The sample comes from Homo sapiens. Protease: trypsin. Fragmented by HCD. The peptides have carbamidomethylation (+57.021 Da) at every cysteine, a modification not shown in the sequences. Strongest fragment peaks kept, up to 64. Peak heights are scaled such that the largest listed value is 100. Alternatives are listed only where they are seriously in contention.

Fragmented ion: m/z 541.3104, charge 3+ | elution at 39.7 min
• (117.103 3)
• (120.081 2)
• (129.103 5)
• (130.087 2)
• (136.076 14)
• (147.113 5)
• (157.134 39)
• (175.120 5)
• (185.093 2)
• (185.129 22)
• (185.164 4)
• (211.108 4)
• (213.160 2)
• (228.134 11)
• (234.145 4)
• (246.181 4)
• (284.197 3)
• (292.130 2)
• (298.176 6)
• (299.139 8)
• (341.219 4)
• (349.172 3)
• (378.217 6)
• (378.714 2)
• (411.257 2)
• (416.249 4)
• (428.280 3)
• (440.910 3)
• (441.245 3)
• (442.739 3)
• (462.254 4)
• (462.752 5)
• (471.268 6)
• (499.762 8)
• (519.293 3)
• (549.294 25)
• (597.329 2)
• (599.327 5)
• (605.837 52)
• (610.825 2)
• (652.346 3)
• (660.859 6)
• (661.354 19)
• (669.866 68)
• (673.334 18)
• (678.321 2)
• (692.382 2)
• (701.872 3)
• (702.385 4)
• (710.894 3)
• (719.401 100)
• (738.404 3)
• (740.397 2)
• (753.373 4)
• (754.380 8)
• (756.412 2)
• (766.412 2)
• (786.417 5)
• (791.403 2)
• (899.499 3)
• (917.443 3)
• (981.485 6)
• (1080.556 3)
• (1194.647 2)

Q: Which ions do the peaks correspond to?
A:
ion	m/z
a2	157.134
y1	175.120
b2	185.129
int(IV-CO)	185.164
int(IV)	213.160
int(VQ)	228.134
b3	284.197
int(IVQ)	341.219
y6++	378.217
y7++	442.739
y4	471.268
y8++	499.762
y9++	549.294
y10-NH3++	597.329
y5	599.327
y10++	605.837
y11-H2O++	660.859
y11-NH3++	661.354
y11++	669.866
y12-NH3++	710.894
y12++	719.401
y6-NH3	738.404
y8-NH3	981.485
y9-NH3	1080.556

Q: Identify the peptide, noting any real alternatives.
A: AIVQLVNERQPQAR [almost certain]

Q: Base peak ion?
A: m/z: 719.401 | Ion: y12++ | Description: the last 12 residues (VQLVNERQPQAR), charge 2+

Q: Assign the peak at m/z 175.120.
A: Peak m/z 175.120 -> y1: the last residue (R), charge 1+.